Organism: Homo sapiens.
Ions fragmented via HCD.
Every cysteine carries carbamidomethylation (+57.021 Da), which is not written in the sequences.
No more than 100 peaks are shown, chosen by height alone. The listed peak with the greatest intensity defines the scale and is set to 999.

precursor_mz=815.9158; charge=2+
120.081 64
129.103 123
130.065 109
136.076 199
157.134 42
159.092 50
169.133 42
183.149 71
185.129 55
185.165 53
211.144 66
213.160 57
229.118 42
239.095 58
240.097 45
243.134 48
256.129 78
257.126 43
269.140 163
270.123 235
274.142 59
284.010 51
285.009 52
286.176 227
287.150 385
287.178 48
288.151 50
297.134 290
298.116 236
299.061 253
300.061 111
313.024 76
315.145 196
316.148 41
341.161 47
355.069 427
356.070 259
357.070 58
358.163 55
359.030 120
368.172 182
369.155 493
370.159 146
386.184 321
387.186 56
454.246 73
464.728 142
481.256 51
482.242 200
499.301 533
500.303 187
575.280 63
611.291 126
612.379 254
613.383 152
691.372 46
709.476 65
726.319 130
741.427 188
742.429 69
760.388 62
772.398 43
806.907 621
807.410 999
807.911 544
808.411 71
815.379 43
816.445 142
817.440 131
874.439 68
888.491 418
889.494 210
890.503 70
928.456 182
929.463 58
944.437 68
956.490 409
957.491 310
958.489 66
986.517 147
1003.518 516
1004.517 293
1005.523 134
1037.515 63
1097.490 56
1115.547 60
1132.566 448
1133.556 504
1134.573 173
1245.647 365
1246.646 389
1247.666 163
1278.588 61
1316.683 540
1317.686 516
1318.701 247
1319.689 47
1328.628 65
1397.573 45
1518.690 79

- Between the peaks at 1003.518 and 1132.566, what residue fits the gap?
  The observed gap, 129.048, agrees with the residue mass of glutamate (E), 129.043.

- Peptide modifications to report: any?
  Nope.

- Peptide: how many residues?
  Number of residues: 14.

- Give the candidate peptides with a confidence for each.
  QWALEDFEIGRPLG
Assignment confidence: confident

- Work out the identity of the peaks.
  286.18  y3 +PLG
499.30  y5 +GR
612.38  y6 +I
741.43  y7 +E
888.49  y8 +F
1003.52  y9 +D
1132.57  y10 +E
1245.65  y11 +L
1316.68  y12 +A
315.15  b2 +QW
386.18  b3 +A
1115.55  y10-17
297.13  b2-18
298.12  b2-17
368.17  b3-18
369.16  b3-17
481.26  b4-18
482.24  b4-17
611.29  b5-17
726.32  b6-17
1328.63  b11-17
287.15  a2
806.91  parent-18(2+)
807.41  parent-17(2+)
157.13  int AL-28
183.15  int PL-28
185.13  int AL
211.14  int PL
243.13  int LE
358.16  int LED
120.08  immonium F
159.09  immonium W
287.18  y3 13C
288.15  a2 13C
316.15  b2 13C
370.16  b3-17 13C
387.19  b3 13C
500.30  y5 13C
613.38  y6 13C
742.43  y7 13C
807.91  parent-17(2+) 13C
808.41  parent-17(2+) 13C2
889.49  y8 13C
890.50  y8 13C2
1004.52  y9 13C
1005.52  y9 13C2
1246.65  y11 13C
1317.69  y12 13C
1318.70  y12 13C2